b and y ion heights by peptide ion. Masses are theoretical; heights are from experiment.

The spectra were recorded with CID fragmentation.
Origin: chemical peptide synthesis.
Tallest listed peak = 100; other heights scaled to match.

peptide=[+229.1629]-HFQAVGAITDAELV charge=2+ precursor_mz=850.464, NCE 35
m/z 470.764: 8 b7++
m/z 514.298: 1 b2
m/z 527.306: 4 b8++
m/z 577.830: 5 b9++
m/z 635.343: 22 b10++
m/z 642.356: 4 b3
m/z 647.325: 1 y6
m/z 670.862: 19 b11++
m/z 713.393: 4 b4
m/z 735.383: 100 b12++
m/z 760.409: 1 y7
m/z 791.925: 31 b13++
m/z 812.462: 13 b5
m/z 869.483: 2 b6
m/z 940.520: 9 b7
m/z 1053.604: 15 b8
m/z 1154.652: 3 b9
m/z 1269.679: 3 b10
m/z 1340.716: 2 b11
m/z 1469.759: 1 b12

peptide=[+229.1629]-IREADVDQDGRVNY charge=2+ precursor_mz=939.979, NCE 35
m/z 499.355: 4 b2
m/z 514.782: 2 b7++
m/z 578.812: 1 b8++
m/z 590.765: 2 y10++
m/z 608.315: 94 y5
m/z 628.398: 5 b3
m/z 636.325: 10 b9++
m/z 699.435: 3 b4
m/z 723.342: 5 y6
m/z 742.886: 18 b11++
m/z 768.856: 2 y13++
m/z 792.421: 4 b12++
m/z 814.462: 100 b5
m/z 849.442: 46 b13++
m/z 851.401: 60 y7
m/z 913.530: 11 b6
m/z 966.428: 4 y8
m/z 1028.557: 95 b7
m/z 1065.496: 65 y9
m/z 1156.616: 3 b8
m/z 1180.523: 3 y10
m/z 1251.560: 3 y11
m/z 1271.643: 86 b9
m/z 1328.664: 1 b10
m/z 1380.603: 6 y12

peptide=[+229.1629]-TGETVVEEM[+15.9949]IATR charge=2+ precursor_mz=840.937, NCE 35
m/z 276.167: 8 y2
m/z 331.218: 27 b1
m/z 347.204: 8 y3
m/z 388.239: 15 b2
m/z 460.288: 10 y4
m/z 517.282: 100 b3
m/z 532.276: 4 y9++
m/z 607.323: 31 y5
m/z 618.330: 33 b4
m/z 647.321: 2 y11++
m/z 717.398: 65 b5
m/z 736.366: 62 y6
m/z 816.466: 83 b6
m/z 865.408: 13 y7
m/z 945.509: 87 b7
m/z 964.477: 35 y8
m/z 1063.545: 21 y9
m/z 1074.552: 87 b8
m/z 1164.593: 35 y10
m/z 1221.587: 15 b9
m/z 1334.671: 13 b10
m/z 1350.657: 21 y12
m/z 1405.708: 8 b11
m/z 1506.756: 21 b12

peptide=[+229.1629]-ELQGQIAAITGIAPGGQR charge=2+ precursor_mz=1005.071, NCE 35
m/z 359.213: 24 b1
m/z 360.199: 2 y3
m/z 417.220: 4 y4
m/z 472.297: 23 b2
m/z 514.273: 56 y5
m/z 585.310: 56 y6
m/z 600.355: 36 b3
m/z 657.377: 16 b4
m/z 698.394: 8 y7
m/z 755.416: 33 y8
m/z 769.426: 1 y16++
m/z 785.435: 66 b5
m/z 856.464: 67 y9
m/z 898.520: 67 b6
m/z 969.557: 83 b7
m/z 1040.594: 100 b8
m/z 1111.622: 86 y12
m/z 1153.678: 65 b9
m/z 1224.706: 41 y13
m/z 1254.725: 21 b10
m/z 1311.747: 17 b11
m/z 1352.765: 12 y14
m/z 1409.786: 57 y15
m/z 1424.831: 46 b12
m/z 1495.868: 55 b13
m/z 1537.844: 24 y16
m/z 1650.929: 26 y17
m/z 1706.964: 1 b16
m/z 1835.022: 10 b17

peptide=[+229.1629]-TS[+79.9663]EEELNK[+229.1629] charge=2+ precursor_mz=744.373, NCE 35
m/z 331.218: 29 b1
m/z 366.726: 1 y4++
m/z 376.276: 61 y1
m/z 431.248: 8 y5++
m/z 490.319: 71 y2
m/z 495.769: 2 y6++
m/z 498.216: 24 b2
m/z 579.268: 6 y7++
m/z 603.403: 100 y3
m/z 627.259: 26 b3
m/z 732.445: 67 y4
m/z 756.301: 29 b4
m/z 861.488: 73 y5
m/z 885.344: 54 b5
m/z 990.531: 96 y6
m/z 998.428: 27 b6
m/z 1112.471: 26 b7
m/z 1157.529: 6 y7

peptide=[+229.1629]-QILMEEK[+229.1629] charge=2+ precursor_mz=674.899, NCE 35
m/z 358.229: 86 b1
m/z 376.276: 48 y1
m/z 471.313: 68 b2
m/z 505.318: 49 y2
m/z 584.397: 64 b3
m/z 634.361: 41 y3
m/z 715.437: 32 b4
m/z 765.401: 83 y4
m/z 844.480: 45 b5
m/z 878.485: 100 y5
m/z 973.523: 39 b6
m/z 991.570: 86 y6

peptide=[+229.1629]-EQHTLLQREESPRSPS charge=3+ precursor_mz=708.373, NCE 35
m/z 203.103: 2 y2
m/z 272.148: 1 y5++
m/z 290.135: 5 y3
m/z 312.669: 8 b3++
m/z 359.213: 18 b1
m/z 363.193: 20 b4++
m/z 419.735: 14 b5++
m/z 446.236: 5 y4
m/z 476.277: 11 b6++
m/z 487.271: 16 b2
m/z 522.757: 5 y9++
m/z 540.306: 10 b7++
m/z 543.289: 18 y5
m/z 586.786: 8 y10++
m/z 618.357: 34 b8++
m/z 624.330: 14 b3
m/z 630.321: 60 y6
m/z 643.328: 12 y11++
m/z 682.878: 29 b9++
m/z 699.870: 24 y12++
m/z 725.378: 12 b4
m/z 747.399: 100 b10++
m/z 750.394: 11 y13++
m/z 759.363: 20 y7
m/z 790.915: 35 b11++
m/z 818.924: 23 y14++
m/z 838.462: 17 b5
m/z 839.442: 14 b12++
m/z 882.953: 36 y15++
m/z 888.406: 26 y8
m/z 917.492: 7 b13++
m/z 951.546: 13 b6
m/z 961.008: 4 b14++
m/z 1079.605: 5 b7
m/z 1172.565: 2 y10

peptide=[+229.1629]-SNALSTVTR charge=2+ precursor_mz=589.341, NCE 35
m/z 175.119: 16 y1
m/z 276.167: 7 y2
m/z 317.202: 23 b1
m/z 375.235: 8 y3
m/z 431.245: 32 b2
m/z 476.283: 11 y4
m/z 502.282: 100 b3
m/z 563.315: 31 y5
m/z 615.366: 71 b4
m/z 676.399: 34 y6
m/z 702.398: 44 b5
m/z 747.436: 35 y7
m/z 803.446: 65 b6
m/z 861.479: 50 y8
m/z 902.514: 58 b7
m/z 1003.562: 65 b8